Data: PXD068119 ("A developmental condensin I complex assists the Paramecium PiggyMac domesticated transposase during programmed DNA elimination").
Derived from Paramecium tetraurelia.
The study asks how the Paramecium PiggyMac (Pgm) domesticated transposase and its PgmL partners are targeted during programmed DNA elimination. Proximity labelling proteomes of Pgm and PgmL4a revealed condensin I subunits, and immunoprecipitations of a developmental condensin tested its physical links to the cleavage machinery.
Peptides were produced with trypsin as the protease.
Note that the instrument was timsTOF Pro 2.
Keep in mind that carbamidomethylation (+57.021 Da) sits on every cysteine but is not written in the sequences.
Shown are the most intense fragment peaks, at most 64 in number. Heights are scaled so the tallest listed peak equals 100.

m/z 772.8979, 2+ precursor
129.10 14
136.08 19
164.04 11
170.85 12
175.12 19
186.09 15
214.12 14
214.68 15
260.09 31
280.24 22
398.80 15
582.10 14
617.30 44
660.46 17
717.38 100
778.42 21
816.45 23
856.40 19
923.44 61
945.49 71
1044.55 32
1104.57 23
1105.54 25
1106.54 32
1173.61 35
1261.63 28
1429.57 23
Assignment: VGGASEVEVGEIKDR - near certain
Formula: C64H109N19O25; Calculated monoisotopic mass: 1543.7842 Da; Mass error: -1.9 ppm; Explained intensity: 43%; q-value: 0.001; Precursor neutral mass: 1543.781 Da; Order not shown by the fragments: V1-G3, A4-S5, G10-D14
Ion assignments: 717.38 (y6) | 945.49 (y8) | 1173.61 (y10) | 1044.55 (y9) | 816.45 (y7) | 175.12 (y1) | 186.09 (internal GGA) | 129.10 (a2) | 214.12 (b3)